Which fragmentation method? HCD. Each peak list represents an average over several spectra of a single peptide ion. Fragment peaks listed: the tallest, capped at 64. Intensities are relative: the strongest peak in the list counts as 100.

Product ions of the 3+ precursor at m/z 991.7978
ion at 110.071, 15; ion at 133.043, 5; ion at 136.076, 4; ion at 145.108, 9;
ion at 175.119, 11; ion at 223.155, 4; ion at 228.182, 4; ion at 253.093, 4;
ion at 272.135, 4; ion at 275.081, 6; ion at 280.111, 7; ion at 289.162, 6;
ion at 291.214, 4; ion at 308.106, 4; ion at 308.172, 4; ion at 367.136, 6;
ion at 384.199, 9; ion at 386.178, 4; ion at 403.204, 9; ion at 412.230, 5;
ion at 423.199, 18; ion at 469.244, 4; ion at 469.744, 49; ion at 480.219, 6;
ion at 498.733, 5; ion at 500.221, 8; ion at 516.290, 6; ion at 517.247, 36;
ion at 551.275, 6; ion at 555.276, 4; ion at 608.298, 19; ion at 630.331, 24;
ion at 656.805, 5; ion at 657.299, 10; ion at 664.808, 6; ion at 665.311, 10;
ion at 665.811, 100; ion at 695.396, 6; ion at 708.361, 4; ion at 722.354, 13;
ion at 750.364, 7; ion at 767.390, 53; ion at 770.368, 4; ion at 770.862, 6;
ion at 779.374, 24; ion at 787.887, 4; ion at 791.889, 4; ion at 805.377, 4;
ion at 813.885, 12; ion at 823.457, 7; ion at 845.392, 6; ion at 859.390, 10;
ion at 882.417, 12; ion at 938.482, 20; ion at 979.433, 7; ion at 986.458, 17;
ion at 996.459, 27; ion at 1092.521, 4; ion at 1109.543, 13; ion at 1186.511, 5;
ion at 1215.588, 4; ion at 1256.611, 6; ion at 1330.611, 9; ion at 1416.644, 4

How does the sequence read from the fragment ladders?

At charge 3+, a precursor m/z of 991.7978 gives a neutral mass of 2972.372 Da.

Reading the y ions from the C-terminus, with water plus a proton (19.018) as the start:
y1 175.119: +156.101 = R
y2 289.162: +114.043 = N
y3 403.204: +114.042 = N
y4 517.247: +114.043 = N
y5 630.331: +113.084 = L/I
y6 767.390: +137.059 = H
y7 882.417: +115.027 = D
y8 996.459: +114.042 = N
y9 1109.543: +113.084 = L/I
y10 1256.611: +147.068 = F
y? 1416.644: +160.033 = a gap that may be C + G (this step gives no order)
The whole peptide (MH+) lies 1556.73 above the last y ion, matching residues not identified by this step

Take a proton (1.007) as the start and read the b series from the N-terminus:
b1 308.172: +307.165 = Y with the terminal +144.10
b2 423.199: +115.027 = D
b3 695.396: +272.197 = K(+144.10)
b4 823.457: +128.061 = Q
b5 938.482: +115.025 = D
b7 1215.588: +277.106 = a gap that may be N + Y (this step gives no order)
b8 1330.611: +115.023 = D

Between the cleavages of b 1330.611 and y 1416.644, by the precursor mass: 227.13 = a gap that may be A + R, or L/I + N, or Q + V (this step gives no order)

The steps fix (itraq4)-YDK(itraq4)QD[gap 277.106]D[gap 227.13][gap 160.033]FLNDHLNNNR, where a mass stands for residues that they leave open. L is written for L/I.

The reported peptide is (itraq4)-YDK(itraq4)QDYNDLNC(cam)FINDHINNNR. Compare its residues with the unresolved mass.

Gap 277.106 -> YN (277.106)
Gap 227.13 -> LN (227.127)
Gap 160.033 -> C(cam) (160.031)
Total: 2972.372 Da calculated, 2972.372 Da from the precursor.

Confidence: 99%
Identified fragments: 175.119 y1 +R | 289.162 y2 +N | 403.204 y3 +N | 517.247 y4 +N | 630.331 y5 +I | 767.390 y6 +H | 384.199 y6(2+) | 882.417 y7 +D | 996.459 y8 +N | 498.733 y8(2+) | 1109.543 y9 +I | 555.276 y9(2+) | 1256.611 y10 +F | 1416.644 y11 +C(cam) | 308.172 b1 +(itraq4)-Y | 423.199 b2 +D | 695.396 b3 +K(itraq4) | 823.457 b4 +Q | 412.230 b4(2+) | 938.482 b5 +D | 469.744 b5(2+) | 551.275 b6(2+) +Y | 1215.588 b7 +N | 608.298 b7(2+) | 1330.611 b8 +D | 665.811 b8(2+) | 722.354 b9(2+) +L | 779.374 b10(2+) +N | 859.390 b11(2+) +C(cam) | 272.135 y2-17 | 386.178 y3-17 | 500.221 y4-17 | 750.364 y6-17 | 979.433 y8-17 | 1092.521 y9-17 | 656.805 b8-18(2+) | 657.299 b8-17(2+) | 770.368 b10-18(2+) | 770.862 b10-17(2+) | 253.093 internal DH | 275.081 internal NC(cam) | 280.111 internal C(cam)F-28 | 308.106 internal C(cam)F | 367.136 internal NDH | 480.219 internal INDH | 516.290 internal DK(itraq4)Q | 110.071 immonium H | 133.043 immonium C(cam) | 136.076 immonium Y | 145.108 whole tag